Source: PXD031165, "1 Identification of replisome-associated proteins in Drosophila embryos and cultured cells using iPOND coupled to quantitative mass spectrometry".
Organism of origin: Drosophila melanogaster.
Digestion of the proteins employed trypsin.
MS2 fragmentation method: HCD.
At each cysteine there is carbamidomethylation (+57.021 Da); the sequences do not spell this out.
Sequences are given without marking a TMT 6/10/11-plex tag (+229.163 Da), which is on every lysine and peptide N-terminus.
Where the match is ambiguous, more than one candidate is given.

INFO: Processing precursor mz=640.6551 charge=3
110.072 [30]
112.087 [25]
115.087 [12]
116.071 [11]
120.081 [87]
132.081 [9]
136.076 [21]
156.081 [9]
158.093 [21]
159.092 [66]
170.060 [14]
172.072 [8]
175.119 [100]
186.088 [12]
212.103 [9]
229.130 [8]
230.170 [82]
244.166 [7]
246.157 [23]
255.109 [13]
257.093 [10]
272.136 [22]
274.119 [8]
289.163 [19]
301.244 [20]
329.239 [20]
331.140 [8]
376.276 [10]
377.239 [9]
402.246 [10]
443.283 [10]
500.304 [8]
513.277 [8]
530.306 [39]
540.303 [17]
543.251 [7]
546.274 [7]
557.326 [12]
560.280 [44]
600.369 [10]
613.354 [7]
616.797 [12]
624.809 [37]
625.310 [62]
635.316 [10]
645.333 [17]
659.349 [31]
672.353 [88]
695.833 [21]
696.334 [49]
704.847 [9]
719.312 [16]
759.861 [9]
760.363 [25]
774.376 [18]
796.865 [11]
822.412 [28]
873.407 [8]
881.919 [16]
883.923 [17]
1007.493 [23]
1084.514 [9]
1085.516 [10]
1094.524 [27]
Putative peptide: VNGGDFGNREDQINR 0.99
Monoisotopic mass: 1918.9448 Da; Error: -0.7 ppm; Share of listed intensity explained: 50%; Organism: Drosophila melanogaster
Fragment annotation:
175.119	y1
289.163	y2
402.246	y3
530.306	y4
645.333	y5
774.376	y6
624.809	y10++
329.239	b1
443.283	b2
500.304	b3
557.326	b4
672.353	b5
695.833	b11++
759.861	b12++
158.093	y1-NH3
272.136	y2-NH3
513.277	y4-NH3
1084.514	y9-NH3
540.303	b4-NH3
301.244	a1
172.072	internal NG
112.087	imm. R-NH3
120.081	imm. F
230.170	whole tag
1085.516	y9-NH3 iso1